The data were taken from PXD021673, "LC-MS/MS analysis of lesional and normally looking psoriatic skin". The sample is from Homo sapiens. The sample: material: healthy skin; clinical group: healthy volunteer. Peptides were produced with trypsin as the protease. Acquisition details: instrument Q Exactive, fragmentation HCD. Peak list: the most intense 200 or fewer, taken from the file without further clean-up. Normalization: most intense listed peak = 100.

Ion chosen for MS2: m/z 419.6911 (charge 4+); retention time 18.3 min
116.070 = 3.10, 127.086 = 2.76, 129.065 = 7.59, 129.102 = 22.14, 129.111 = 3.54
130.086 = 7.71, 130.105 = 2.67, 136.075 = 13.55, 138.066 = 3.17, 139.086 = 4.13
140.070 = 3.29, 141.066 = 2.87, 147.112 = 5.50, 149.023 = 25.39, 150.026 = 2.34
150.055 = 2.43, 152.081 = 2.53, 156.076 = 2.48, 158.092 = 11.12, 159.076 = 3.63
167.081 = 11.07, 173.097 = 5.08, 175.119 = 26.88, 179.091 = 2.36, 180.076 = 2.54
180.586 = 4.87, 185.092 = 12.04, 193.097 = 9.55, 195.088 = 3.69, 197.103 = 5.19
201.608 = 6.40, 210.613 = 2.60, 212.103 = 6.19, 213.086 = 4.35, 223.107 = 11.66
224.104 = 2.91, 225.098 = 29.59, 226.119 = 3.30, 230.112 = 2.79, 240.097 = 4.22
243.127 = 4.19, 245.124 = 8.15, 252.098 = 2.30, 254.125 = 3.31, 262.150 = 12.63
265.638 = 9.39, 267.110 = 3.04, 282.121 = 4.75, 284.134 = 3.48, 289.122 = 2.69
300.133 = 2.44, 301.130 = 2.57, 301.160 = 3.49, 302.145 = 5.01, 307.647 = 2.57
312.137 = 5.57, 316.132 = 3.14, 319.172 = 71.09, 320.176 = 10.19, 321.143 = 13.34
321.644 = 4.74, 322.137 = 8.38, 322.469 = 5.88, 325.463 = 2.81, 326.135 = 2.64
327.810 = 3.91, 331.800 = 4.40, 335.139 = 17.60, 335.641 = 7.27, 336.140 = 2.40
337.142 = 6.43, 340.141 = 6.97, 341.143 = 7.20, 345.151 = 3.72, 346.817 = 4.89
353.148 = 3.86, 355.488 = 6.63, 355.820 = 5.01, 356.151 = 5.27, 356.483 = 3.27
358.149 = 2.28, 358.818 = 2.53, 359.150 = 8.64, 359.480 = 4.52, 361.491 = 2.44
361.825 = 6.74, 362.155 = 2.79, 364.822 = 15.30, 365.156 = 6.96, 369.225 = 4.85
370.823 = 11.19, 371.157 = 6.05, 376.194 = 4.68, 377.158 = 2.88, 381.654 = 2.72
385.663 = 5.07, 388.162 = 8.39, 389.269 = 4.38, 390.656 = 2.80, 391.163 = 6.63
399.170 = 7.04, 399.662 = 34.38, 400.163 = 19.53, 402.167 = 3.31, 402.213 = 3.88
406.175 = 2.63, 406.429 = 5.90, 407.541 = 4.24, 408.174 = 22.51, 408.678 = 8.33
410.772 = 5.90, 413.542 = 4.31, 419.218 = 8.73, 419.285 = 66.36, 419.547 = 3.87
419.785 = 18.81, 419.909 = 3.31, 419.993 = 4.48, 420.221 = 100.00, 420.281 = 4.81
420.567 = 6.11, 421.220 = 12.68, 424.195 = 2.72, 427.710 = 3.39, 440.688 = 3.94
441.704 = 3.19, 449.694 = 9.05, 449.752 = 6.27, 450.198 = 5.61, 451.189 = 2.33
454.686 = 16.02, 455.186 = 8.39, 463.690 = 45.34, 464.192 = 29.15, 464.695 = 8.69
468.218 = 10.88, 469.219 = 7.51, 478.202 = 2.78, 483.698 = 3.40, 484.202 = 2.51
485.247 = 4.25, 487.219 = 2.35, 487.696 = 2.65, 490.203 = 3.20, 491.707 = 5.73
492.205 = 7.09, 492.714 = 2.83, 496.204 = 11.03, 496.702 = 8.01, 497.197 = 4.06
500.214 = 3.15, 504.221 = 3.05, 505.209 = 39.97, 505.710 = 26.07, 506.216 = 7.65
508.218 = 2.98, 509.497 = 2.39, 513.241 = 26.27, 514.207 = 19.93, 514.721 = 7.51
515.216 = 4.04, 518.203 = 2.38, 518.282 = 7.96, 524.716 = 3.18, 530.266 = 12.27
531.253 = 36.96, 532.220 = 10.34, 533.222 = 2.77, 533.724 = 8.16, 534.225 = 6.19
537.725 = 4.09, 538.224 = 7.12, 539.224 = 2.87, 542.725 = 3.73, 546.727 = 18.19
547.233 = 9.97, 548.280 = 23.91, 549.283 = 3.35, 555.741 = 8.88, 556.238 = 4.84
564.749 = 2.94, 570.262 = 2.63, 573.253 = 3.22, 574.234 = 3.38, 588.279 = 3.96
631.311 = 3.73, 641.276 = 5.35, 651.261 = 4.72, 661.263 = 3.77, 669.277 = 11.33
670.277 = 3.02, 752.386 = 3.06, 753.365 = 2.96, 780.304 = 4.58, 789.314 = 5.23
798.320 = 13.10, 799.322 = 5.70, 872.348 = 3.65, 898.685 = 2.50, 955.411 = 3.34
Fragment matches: 319.172 y3, 463.690 b8^2, 505.209 b9-H2O^2, 531.253 y5-NH3, 399.662 b7^2, 225.098 b2, 464.192 b8^2 iso1, 175.119 y1, 505.710 b9-H2O^2 iso1, 548.280 y5, 514.207 b9^2, 400.163 b7^2 iso1, 335.139 b6^2, 454.686 b8-H2O^2, 136.075 immonium Y, 798.320 b7, 262.150 y2, 530.266 y5-H2O, 669.277 b6, 158.092 y1-NH3, 532.220 b5, 320.176 y3 iso1, 265.638 y5-H2O^2, 555.741 b10-H2O^2, 464.695 b8^2 iso2, 388.162 b3, 455.186 b8-H2O^2 iso1, 245.124 y2-NH3, 506.216 b9-H2O^2 iso2, 335.641 b6^2 iso1, 201.608 y4-H2O^2, 212.103 internal QT-H2O, 799.322 b7 iso1, 641.276 a6, 197.103 a2, 302.145 y3-NH3, 556.238 b10-H2O^2 iso1, 282.121 internal SGH, 651.261 b6-H2O, 780.304 b7-H2O, 402.213 y4-H2O, 631.311 y6-H2O, 195.088 internal GH, 159.076 internal TG, 301.160 y3-H2O, 549.283 y5 iso1, 504.221 a5, 267.110 internal HE, 670.277 b6 iso1, 564.749 b10^2, 141.066 internal TG-H2O, 390.656 b7-H2O^2, 230.112 internal QT, 533.222 b5 iso1, 326.135 b6-H2O^2, 210.613 y4^2, 336.140 b6^2 iso2
Best candidate: HSYSGHEQTTQTGSR - 0.99
Mods: none; Chemical formula: C67H102N24O27; Cleavages seen: 12 of 14; From protein: Filaggrin-2 (FLG2, Q5D862); Observed mass: 1674.735 Da; Order not fixed by the main ion series: H1-S2, S4-G5